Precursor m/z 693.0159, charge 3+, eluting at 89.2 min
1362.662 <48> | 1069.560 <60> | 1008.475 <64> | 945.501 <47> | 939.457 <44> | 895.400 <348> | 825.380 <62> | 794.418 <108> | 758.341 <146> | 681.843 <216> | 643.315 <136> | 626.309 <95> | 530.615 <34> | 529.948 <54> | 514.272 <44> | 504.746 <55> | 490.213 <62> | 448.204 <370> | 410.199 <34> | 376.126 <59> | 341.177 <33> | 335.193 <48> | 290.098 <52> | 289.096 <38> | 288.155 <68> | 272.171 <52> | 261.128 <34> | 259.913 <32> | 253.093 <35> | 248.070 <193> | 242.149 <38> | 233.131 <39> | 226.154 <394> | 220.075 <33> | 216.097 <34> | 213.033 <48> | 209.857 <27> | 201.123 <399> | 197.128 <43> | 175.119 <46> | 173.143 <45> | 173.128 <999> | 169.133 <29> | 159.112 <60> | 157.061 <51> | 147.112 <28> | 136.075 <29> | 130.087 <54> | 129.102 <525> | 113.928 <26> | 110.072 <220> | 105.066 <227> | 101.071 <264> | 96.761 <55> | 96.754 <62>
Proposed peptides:
* SLSSDPKPGSLIHDENQPR 99%
Modifications: none; Formula: C87H141N27O32; Calculated monoisotopic mass: 2076.0236 Da; Error: +1.1 ppm; Share of listed intensity explained: 66%; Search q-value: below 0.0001; From protein: Sec16 Sec23-binding domain-containing protein (TRIADDRAFT_64202, B3S631); Protein positions: 742-760; Order taken from the database: S1-L2, S4-D5, P6-K7, P8-L11, N16-Q17
Ions assigned: 101.071 Imm-Q, 110.072 Imm-H, 173.128 a2, 175.119 y1, 201.123 b2, 226.154 internal-PK, 253.093 internal-HD, 272.171 y2, 288.155 b3, 290.098 internal-SSD, 448.204 y7^2, 490.213 b5, 504.746 y8^2, 514.272 y4, 626.309 y17^3, 643.315 y5, 681.843 y12^2, 758.341 y6, 794.418 y14^2, 895.400 y7, 1008.475 y8, 1069.560 b11, 1362.662 y12

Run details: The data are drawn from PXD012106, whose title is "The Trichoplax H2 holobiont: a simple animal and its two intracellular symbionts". The analysed material came from Trichoplax sp. H2. Experimental condition: material: whole animals. Enzymatic digestion was performed using trypsin. Instrument: Q Exactive, HCD.